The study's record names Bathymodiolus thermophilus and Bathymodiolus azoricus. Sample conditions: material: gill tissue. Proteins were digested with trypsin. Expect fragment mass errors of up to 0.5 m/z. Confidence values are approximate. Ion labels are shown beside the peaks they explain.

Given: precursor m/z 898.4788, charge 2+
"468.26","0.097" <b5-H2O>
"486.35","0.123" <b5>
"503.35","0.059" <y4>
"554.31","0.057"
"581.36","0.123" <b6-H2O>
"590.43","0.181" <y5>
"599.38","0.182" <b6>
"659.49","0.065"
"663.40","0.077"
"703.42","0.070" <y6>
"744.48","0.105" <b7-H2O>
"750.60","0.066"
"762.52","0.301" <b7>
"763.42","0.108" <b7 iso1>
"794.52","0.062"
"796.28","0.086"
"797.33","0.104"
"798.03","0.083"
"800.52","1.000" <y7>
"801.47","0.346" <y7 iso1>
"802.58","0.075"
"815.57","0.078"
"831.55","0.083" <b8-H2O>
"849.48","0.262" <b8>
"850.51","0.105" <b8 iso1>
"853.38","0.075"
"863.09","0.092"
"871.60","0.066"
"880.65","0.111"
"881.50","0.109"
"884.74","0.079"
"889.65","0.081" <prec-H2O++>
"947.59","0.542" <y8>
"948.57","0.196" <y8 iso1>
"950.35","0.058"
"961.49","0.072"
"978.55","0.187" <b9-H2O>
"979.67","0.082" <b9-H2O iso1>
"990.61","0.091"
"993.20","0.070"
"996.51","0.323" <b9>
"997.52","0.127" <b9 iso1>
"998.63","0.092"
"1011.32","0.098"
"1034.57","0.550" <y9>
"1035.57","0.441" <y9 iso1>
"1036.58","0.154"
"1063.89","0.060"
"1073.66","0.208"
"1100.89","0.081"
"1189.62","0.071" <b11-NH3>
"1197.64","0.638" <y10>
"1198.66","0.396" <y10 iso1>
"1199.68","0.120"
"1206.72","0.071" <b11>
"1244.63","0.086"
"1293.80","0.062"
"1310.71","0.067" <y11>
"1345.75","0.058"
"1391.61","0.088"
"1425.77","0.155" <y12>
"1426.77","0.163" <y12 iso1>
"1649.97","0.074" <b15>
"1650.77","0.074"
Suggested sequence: SALVDIYSFPLSENIK
Probability: 99%
PTMs: none; Molecular formula: C83H130N18O26; Share of listed intensity explained: 73%; Neutral mass: 1794.943 Da; Stretches of unproven order: S1-V4, E13-I15